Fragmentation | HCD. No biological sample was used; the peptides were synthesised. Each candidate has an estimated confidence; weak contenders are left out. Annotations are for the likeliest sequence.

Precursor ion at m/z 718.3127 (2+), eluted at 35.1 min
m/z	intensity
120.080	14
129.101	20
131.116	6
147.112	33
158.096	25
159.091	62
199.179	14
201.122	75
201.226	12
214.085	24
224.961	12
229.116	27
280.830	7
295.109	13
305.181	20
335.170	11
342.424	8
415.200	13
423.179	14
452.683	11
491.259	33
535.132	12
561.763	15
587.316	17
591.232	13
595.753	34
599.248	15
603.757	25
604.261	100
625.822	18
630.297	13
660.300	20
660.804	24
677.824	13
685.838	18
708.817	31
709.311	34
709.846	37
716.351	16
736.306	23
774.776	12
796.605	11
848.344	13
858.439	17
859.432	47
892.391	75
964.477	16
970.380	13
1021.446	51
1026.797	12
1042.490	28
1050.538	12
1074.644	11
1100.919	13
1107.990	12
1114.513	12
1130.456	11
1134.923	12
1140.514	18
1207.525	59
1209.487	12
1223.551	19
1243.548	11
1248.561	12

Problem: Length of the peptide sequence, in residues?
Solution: 11 residues.

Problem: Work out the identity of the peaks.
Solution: y(1) +K at 147.112, y(4) +EC(+57.02)Y at 599.248, y(5) +H at 736.306, y(7) +GV at 892.391, y(8) +E at 1021.446, y(9) +W at 1207.525, y(9)++ at 604.261, y(10)++ +I at 660.804, b(2) +DI at 229.116, b(3) +W at 415.200, y(1)-H2O at 129.101, y(9)-NH3++ at 595.753, a(2) at 201.122, p-H2O++ at 709.311, W immonium at 159.091

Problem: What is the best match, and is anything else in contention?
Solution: DIWEGVHEC(+57.02)YK, probable, 90%

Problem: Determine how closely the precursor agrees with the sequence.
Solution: By calculation the m/z is 718.3192, which means an error of -9.0 ppm.